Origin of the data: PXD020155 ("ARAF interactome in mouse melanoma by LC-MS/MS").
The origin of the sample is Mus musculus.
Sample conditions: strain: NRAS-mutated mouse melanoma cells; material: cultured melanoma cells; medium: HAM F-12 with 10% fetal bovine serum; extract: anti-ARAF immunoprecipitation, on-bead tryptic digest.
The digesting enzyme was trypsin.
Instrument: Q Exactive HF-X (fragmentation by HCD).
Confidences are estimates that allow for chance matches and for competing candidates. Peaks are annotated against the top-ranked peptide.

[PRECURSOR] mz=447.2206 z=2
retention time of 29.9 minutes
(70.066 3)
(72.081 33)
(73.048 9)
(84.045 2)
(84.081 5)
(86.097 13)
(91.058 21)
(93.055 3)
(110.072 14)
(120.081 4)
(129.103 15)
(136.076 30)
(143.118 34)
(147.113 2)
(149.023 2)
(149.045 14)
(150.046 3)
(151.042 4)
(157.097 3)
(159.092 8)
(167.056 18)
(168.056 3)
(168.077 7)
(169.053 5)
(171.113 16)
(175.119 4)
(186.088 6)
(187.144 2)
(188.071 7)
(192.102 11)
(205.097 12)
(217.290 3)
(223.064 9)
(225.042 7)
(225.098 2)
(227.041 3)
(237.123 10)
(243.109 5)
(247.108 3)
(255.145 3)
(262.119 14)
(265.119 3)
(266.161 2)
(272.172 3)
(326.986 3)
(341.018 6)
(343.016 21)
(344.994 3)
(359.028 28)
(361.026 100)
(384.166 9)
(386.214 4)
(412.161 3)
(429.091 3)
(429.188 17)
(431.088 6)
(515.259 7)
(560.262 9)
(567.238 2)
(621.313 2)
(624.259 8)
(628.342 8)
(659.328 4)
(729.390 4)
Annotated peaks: 175.119 [y1 +R] | 567.238 [y5] | 624.259 [y6 +G] | 171.113 [b2 +GI] | 560.262 [y6-CH4SO] | 659.328 [y7-CH4SO] | 143.118 [a2] | 72.081 [imm. V] | 86.097 [imm. L/I]
Suggested sequence: GIVGGGMM[Oxidation]R
Confidence: tentative
Alternative assignments: GIVGGGM[Oxidation]MR (tentative)
Protein: Ras GTPase-activating protein-binding protein 2 (G3bp2, P97379); Location: 439-447; Species: Mus musculus